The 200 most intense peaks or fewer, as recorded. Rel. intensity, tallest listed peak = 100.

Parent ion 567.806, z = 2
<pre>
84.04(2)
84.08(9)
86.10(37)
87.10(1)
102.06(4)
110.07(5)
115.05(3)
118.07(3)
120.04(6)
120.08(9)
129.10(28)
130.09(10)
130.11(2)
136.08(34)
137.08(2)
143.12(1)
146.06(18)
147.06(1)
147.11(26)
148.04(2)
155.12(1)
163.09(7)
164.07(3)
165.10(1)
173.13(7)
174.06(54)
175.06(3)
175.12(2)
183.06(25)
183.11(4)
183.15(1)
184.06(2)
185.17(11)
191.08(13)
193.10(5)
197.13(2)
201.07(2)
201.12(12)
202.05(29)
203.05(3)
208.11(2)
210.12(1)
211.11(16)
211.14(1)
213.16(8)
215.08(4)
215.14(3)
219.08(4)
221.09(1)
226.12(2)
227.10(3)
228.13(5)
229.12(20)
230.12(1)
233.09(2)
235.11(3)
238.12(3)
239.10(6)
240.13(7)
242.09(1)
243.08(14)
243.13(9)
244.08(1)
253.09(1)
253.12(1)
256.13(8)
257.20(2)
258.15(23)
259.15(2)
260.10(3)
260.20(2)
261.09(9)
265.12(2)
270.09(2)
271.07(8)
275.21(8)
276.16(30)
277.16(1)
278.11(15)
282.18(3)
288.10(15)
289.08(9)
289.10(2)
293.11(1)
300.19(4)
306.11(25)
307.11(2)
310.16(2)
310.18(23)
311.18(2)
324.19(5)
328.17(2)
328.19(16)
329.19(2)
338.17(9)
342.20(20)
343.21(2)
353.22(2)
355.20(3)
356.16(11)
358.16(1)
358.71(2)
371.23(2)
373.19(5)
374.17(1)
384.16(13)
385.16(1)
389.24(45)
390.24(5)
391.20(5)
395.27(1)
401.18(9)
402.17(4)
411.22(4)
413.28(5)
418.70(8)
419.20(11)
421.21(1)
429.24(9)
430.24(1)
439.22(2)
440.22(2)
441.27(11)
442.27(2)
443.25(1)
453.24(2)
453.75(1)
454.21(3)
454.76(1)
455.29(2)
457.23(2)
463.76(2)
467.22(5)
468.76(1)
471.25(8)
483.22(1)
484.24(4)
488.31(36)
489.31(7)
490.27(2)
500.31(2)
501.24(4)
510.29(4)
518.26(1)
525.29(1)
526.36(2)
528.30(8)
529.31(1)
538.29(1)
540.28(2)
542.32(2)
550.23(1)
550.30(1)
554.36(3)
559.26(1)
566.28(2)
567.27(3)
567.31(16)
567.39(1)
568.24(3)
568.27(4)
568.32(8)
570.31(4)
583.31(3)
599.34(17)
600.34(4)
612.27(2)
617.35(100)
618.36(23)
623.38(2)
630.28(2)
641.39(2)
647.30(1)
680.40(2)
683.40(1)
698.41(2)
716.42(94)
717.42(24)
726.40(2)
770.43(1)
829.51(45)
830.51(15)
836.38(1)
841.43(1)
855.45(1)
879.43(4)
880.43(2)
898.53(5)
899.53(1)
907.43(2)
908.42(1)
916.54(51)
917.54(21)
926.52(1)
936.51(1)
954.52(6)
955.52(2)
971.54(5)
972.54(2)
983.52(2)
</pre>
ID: LN[Deamidated]LEPGIYSK
Confidence in the match: 98%
Other possibilities: n/a
Calculated monoisotopic mass: 1133.5968 Da
Intensity explained: 16%
Cleavages seen: 5 of 9
Precursor neutral mass: 1133.597 Da
Residues whose order the peaks leave open: L1-N2, P5-G6, I7-S9
Identified fragments: 147.11 (y1 +K) | 510.29 (y4 +IYS) | 453.75 (y8²⁺) | 229.12 (b2 +LN[Deamidated]) | 342.20 (b3 +L) | 471.25 (b4 +E) | 129.10 (y1-H2O) | 130.09 (y1-NH3) | 211.11 (b2-H2O) | 324.19 (b3-H2O) | 453.24 (b4-H2O) | 201.12 (a2) | 443.25 (a4) | 84.04 (imm. E-H2O) | 84.08 (imm. K-NH3) | 86.10 (imm. L/I) | 102.06 (imm. E) | 136.08 (imm. Y) | 87.10 (imm. L/I 13C) | 130.11 (y1-H2O 13C) | 137.08 (imm. Y 13C) | 230.12 (b2 13C) | 343.21 (b3 13C)

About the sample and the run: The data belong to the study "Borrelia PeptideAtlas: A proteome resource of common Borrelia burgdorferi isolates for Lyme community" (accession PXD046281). The sample is from Borreliella burgdorferi. Recorded for this sample: run type: fraction series; strain: B31-5A4; extract: total proteome, high pH reversed-phase fractionation; fraction: fraction 5.